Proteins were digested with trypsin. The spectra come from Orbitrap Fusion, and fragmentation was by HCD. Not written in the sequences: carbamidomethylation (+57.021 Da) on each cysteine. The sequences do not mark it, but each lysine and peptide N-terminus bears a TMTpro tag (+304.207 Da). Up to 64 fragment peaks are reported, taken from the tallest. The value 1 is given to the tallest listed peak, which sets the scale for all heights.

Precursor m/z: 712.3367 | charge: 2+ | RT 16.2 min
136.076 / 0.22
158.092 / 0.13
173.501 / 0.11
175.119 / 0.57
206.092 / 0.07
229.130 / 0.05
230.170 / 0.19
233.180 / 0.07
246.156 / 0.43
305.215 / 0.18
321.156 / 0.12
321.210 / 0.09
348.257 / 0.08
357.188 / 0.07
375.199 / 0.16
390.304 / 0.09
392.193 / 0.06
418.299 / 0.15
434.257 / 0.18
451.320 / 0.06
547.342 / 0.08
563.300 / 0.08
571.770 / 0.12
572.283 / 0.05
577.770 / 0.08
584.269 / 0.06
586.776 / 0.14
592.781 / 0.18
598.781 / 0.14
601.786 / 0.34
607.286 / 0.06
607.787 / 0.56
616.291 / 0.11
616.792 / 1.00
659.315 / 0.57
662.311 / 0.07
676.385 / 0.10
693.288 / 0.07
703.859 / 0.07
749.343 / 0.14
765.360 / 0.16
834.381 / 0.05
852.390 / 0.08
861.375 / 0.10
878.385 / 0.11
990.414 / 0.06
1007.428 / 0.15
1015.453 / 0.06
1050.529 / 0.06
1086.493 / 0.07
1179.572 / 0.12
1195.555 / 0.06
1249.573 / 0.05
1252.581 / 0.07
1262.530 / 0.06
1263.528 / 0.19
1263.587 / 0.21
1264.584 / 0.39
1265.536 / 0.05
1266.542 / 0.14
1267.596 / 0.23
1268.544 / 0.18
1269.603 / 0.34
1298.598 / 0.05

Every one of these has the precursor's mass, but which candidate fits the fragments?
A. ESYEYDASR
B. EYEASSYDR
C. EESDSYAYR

Option C: EESDSYAYR.

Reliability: near certain
Peak identities:
y1 175.119
y5 659.315
imm. Y 136.076
tag ion 305.215
b1 434.257
b4 765.360
y1-NH3 158.092
y2-NH3 321.156
y7 861.375
b2 563.300
b5 852.390
b7 1086.493
b6 1015.453
y3-NH3 392.193
y8 990.414
b5-H2O 834.381
y4 572.283
Likely interfering peptide: IEESGTEEAR (2+, m/z 712.86): y2 246.156, y3 375.199, b2 547.342, y6 662.311, b3 676.385, y7 749.343, y8 878.385, y9 1007.428, b7 1050.529, b8 1179.572